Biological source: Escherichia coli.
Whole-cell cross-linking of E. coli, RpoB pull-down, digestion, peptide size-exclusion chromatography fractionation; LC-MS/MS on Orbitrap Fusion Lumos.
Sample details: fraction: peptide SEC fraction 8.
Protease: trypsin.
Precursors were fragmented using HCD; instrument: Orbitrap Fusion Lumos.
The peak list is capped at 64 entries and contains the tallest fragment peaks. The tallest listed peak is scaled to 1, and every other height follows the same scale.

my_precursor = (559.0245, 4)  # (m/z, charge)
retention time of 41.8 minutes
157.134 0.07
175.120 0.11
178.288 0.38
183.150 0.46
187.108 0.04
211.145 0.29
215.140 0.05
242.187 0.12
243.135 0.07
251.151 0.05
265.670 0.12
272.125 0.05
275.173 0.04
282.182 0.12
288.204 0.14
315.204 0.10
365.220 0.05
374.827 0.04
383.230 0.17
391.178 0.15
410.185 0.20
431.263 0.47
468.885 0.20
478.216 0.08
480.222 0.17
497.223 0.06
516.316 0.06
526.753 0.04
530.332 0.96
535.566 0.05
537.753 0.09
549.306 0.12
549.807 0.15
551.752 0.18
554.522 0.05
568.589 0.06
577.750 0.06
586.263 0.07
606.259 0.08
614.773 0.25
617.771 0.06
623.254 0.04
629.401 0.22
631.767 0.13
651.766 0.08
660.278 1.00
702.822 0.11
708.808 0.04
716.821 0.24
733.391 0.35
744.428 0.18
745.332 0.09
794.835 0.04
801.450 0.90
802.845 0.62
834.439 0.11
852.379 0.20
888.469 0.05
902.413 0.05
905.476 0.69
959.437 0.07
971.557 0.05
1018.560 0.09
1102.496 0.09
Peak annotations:
y1 175.12
y2 288.20
y3 431.26
y4 530.33
y4++ 265.67
y5 629.40
y5++ 315.20
y6 744.43
y7 801.45
y9 971.56
b2 251.15
b8 959.44
b8++ 480.22
b9 1102.50
b9++ 551.75
b10++ 631.77
b11++ 660.28
b12++ 716.82
b12+++ 478.22
b13++ 745.33
b13+++ 497.22
b14++ 802.85
b14+++ 535.57
b15++ 852.38
b15+++ 568.59
b10-NH3++ 623.25
b11-NH3++ 651.77
p-H2O++++ 554.52
int(VE[Methyl]-CO) 215.14
int(VE[Methyl]) 243.14
int(GDV) 272.13
Top candidate: LHVHDENNE[Methyl]C[Carbamidomethyl]GIGDVVE[Methyl]IR (prob. 85%)
PTMs: methylation on E9, carbamidomethylation on C10 and methylation on E17 | Molecular formula: C93H149N29O33S | Theoretical neutral mass: 2232.0593 Da | Error: +4.3 ppm | Matched intensity: 58% | Cleavages seen: 12 of 18 | From protein: Small ribosomal subunit protein uS17 (rpsQ, P0AG65) | Taxon: Escherichia coli | Measured neutral mass: 2232.069 Da | Order taken from the database: L1-H2, V3-N8